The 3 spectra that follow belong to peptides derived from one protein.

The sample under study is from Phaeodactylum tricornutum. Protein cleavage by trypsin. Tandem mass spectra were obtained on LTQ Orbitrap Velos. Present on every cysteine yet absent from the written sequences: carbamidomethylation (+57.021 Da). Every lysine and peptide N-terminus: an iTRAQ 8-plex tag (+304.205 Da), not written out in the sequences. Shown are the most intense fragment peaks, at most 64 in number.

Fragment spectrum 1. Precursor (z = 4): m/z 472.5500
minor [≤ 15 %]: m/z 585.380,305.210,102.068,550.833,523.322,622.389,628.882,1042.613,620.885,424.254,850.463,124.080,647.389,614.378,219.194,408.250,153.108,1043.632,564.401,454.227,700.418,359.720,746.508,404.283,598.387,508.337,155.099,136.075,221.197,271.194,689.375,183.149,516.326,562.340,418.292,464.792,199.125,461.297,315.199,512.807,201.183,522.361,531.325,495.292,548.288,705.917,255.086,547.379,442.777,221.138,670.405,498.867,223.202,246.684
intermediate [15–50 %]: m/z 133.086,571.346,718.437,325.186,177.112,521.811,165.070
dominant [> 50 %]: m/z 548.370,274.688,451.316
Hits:
  VGSVAPINVVVPK (0.99)
Fragment annotation: 274.688: y2²⁺ | 305.210: whole tag | 325.186: internal PIN | 404.283: b1 | 424.254: internal PINV | 451.316: y1 | 461.297: b2 | 523.322: internal PINVV | 548.370: y2 | 585.380: y8²⁺ | 622.389: internal PINVVV | 700.418: b5-H2O | 718.437: b5 | 746.508: y4 | 1042.613: b8

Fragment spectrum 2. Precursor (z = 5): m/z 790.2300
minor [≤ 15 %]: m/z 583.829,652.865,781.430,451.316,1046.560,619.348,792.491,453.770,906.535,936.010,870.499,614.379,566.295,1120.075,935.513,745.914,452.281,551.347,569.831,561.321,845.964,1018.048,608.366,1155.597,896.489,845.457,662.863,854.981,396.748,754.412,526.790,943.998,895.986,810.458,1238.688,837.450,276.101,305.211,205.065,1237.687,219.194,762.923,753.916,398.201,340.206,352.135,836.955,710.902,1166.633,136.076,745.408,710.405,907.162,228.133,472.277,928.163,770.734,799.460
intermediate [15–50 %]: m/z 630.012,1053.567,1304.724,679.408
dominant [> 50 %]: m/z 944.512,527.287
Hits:
  FVGALNM(ox)IASLSLAM(ox)GFPTQASVPHSIANAYK (0.99)
Fragment annotation: 136.076: immonium Y | 205.065: internal M(ox)G | 228.133: internal LN | 276.101: internal AM(ox)G | 305.211: whole tag | 398.201: internal PTQA | 451.316: y1 | 452.281: b1 | 551.347: b2 | 608.366: b3 | 614.379: y2 | 630.012: y15³⁺ | 652.865: y9²⁺ | 679.408: b4 | 745.914: y11²⁺ | 770.734: y19³⁺ | 781.430: y12²⁺ | 792.491: b5 | 799.460: y4 | 836.955: y13-NH3²⁺ | 837.450: y13-NH3²⁺ 13C | 845.457: y13²⁺ | 845.964: y13²⁺ 13C | 870.499: y5 | 895.986: y14²⁺ | 896.489: y14²⁺ 13C | 906.535: b6 | 935.513: y15-H2O²⁺ | 936.010: y15-NH3²⁺ | 944.512: y15²⁺ | 1018.048: y16²⁺ | 1046.560: y17²⁺ | 1053.567: b7 | 1120.075: y18²⁺ | 1155.597: y19²⁺ | 1237.687: b9 | 1238.688: b9 13C | 1304.724: y9

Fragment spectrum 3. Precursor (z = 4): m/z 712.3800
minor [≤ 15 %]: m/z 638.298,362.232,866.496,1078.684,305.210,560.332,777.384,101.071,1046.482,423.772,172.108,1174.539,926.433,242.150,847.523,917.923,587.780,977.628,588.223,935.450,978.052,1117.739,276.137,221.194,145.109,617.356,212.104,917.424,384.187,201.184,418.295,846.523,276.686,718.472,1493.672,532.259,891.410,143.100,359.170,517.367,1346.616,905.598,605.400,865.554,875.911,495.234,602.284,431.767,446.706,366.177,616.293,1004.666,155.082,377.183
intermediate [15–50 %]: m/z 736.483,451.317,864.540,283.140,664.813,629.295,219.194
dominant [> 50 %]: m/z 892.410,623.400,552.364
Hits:
  GPTGCDPGQTAFFQTLQIATK (0.99)
Fragment annotation: 101.071: immonium Q | 155.082: internal PG | 242.150: internal LQ | 276.686: y2²⁺ | 283.140: internal PGQ | 305.210: whole tag | 359.170: internal FQT-H2O | 362.232: b1 | 366.177: internal AFF | 377.183: internal FQT | 384.187: internal PGQT | 423.772: y5-H2O²⁺ | 451.317: y1 | 552.364: y2 | 560.332: b3 | 617.356: b4 | 623.400: y3 | 718.472: y4-H2O | 736.483: y4 | 777.384: b5 | 846.523: y5-H2O | 847.523: y5-NH3 | 864.540: y5 | 892.410: b6 | 977.628: y6 | 978.052: y15²⁺ | 1046.482: b8 | 1078.684: y7 | 1174.539: b9 | 1346.616: b11

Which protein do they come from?
Large ribosomal subunit protein uL10-like insertion domain-containing protein (PTTT1_LOCUS16988, A0A8J9X1H6).

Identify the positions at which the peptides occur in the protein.
VGSVAPINVVVPK (113-125), GPTGCDPGQTAFFQTLQIATK (126-146), FVGALNMIASLSLAMGFPTQASVPHSIANAYK (215-246).

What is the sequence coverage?
They cover 66 of 273 residues (24%).